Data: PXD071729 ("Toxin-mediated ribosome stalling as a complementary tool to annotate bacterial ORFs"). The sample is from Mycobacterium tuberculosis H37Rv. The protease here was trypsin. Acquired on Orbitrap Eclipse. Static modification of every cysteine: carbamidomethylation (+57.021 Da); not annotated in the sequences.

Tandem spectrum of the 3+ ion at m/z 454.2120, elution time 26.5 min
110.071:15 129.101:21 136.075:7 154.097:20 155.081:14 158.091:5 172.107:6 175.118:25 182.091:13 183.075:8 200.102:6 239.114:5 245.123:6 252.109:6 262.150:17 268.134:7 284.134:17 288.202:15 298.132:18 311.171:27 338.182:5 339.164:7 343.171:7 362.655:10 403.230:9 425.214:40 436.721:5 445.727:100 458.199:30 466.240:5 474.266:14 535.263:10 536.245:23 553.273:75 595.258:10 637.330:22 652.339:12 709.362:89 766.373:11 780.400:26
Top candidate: RADDHEYAVER
Reliability: almost certain
Could also be: none close
Formula: C56H85N19O21
Theoretical neutral mass: 1359.6167 Da
Precursor error: -1.9 ppm
Explained intensity: 24%
Backbone bonds with an ion: 7 of 10
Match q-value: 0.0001
Order taken from the database: R1-D3, V9-E10
Annotated peaks: imm. H at 110.071, imm. Y at 136.075, y(1)-NH3 at 158.091, y(1) at 175.118, b(5)++ at 298.132, b(3) at 343.171, b(6)++ at 362.655, y(3) at 403.230, b(4) at 458.199, y(4) at 474.266, b(5) at 595.258, y(5) at 637.330, y(6) at 766.373
Likely also present: QAGVQYSR [z=2] - b(2) at 200.102, y(2) at 262.150, y(3) at 425.214, y(4) at 553.273, y(5) at 652.339, y(6) at 709.362, y(7) at 780.400